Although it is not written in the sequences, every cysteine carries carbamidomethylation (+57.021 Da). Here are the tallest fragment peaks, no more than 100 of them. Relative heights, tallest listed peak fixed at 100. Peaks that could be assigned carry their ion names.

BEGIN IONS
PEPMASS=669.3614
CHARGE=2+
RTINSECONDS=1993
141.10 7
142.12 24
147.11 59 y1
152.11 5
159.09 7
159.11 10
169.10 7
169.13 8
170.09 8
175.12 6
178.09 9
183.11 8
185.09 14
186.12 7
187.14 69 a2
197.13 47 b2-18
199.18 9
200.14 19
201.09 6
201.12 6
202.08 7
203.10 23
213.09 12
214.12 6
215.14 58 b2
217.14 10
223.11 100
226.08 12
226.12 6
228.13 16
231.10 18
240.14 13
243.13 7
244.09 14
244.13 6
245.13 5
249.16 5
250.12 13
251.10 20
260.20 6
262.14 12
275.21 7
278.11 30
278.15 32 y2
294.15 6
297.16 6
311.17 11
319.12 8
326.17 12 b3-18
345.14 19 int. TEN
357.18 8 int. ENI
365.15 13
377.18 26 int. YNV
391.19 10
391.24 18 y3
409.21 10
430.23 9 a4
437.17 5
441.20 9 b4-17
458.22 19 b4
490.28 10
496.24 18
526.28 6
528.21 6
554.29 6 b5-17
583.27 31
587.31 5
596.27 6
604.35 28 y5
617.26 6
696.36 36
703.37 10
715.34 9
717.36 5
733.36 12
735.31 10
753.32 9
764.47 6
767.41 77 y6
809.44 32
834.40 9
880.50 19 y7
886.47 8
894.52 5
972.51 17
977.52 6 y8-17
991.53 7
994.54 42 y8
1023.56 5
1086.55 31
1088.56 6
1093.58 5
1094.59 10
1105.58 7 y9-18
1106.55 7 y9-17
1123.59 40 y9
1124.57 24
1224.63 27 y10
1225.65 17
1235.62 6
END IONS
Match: ITENIYNVIMK
Match confidence: confident, 99%
Mods: none
Chemical formula: C60H100N14O18S
Explained intensity: 40%
Residues the ladder does not order: N7-V8

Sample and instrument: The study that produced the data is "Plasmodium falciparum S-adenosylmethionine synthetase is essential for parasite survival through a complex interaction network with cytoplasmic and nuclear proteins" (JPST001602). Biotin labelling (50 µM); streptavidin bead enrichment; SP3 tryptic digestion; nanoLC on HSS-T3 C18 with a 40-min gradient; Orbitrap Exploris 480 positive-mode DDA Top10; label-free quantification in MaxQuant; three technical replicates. Experimental condition: organism: Plasmodium falciparum; strain: NF54; extract: streptavidin pull-down of biotinylated proteins; method: nanoLC-MS/MS Orbitrap Exploris 480 DDA positive mode. Proteins were subjected to digestion with trypsin. Fragmentation type: HCD.